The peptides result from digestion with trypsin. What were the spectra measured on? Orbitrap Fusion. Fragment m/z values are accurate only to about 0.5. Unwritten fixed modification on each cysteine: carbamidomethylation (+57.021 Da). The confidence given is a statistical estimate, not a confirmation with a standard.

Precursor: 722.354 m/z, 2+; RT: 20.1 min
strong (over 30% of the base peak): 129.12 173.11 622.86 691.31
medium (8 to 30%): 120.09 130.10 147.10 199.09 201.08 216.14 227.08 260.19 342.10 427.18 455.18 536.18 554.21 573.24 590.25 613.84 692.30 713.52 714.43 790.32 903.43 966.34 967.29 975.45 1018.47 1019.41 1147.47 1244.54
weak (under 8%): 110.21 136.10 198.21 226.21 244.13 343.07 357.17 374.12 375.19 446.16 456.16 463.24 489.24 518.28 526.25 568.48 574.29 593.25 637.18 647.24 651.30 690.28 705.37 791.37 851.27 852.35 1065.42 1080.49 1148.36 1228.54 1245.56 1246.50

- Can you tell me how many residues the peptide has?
  Residues: 12.

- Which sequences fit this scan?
  KSYVDAEDFELK
How sure: near certain
Competing matches: none in contention

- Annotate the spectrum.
  120.09 is immonium F; 129.12 is y(1)-H2O; 136.10 is immonium Y; 147.10 is y(1); 198.21 is b(2)-H2O; 199.09 is b(2)-NH3; 216.14 is b(2); 260.19 is y(2); 518.28 is y(4)-H2O; 536.18 is y(4); 593.25 is b(5); 647.24 is b(6)-NH3; 651.30 is y(5); 713.52 is prec-H2O++; 851.27 is y(7); 966.34 is y(8); 967.29 is y(8) isotope; 1065.42 is y(9); 1228.54 is y(10)

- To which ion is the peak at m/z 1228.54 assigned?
  At m/z 1228.54 the ion is y(10), which denotes the last 10 residues (YVDAEDFELK), charge 1+.

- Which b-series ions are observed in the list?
  b2 and b5.